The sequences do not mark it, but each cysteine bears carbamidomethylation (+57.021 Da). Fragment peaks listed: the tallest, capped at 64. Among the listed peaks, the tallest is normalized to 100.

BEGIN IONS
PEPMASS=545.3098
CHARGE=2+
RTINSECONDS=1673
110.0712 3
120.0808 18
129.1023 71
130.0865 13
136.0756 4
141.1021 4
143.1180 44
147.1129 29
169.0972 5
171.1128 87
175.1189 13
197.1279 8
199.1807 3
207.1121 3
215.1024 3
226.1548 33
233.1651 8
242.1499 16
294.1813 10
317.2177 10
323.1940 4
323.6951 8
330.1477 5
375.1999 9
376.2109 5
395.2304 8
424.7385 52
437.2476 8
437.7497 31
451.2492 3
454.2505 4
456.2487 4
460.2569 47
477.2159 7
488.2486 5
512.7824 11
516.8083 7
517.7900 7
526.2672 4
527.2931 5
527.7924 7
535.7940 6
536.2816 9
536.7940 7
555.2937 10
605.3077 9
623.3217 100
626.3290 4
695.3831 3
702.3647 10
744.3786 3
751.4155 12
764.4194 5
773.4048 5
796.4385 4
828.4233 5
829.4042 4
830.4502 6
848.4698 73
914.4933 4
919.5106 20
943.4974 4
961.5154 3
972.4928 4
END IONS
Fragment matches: 120.08 is immonium F | 129.10 is y1-H2O | 130.09 is y1-NH3 | 141.10 is int. AP-CO | 143.12 is a2 | 147.11 is y1 | 169.10 is int. AP | 171.11 is b2 | 226.15 is int. PK | 242.15 is b3 | 294.18 is y2 | 330.15 is int. PMT | 376.21 is y6++ | 395.23 is y3 | 424.74 is y7++ | 451.25 is y8-H2O++ | 454.25 is int. PKPM | 460.26 is y8++ | 477.22 is int. PMTF | 526.27 is y4 | 536.79 is p-NH3++ | 555.29 is int. PKPMT | 605.31 is y5-H2O | 623.32 is y5 | 702.36 is int. PKPMTF | 751.42 is y6 | 796.44 is b8 | 848.47 is y7 | 919.51 is y8
Peptide candidates:
1. GLAPKPMTFK	0.99
Molecular formula: C51H84N12O12S
Calculated mass: 1088.6052 Da
Mass error: -0.2 ppm
Bond coverage: 8 of 9
Measured neutral mass: 1088.605 Da

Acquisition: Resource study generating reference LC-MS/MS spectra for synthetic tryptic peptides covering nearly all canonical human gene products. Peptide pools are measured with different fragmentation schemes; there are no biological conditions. Fragmented using HCD. The peptides are synthetic standards.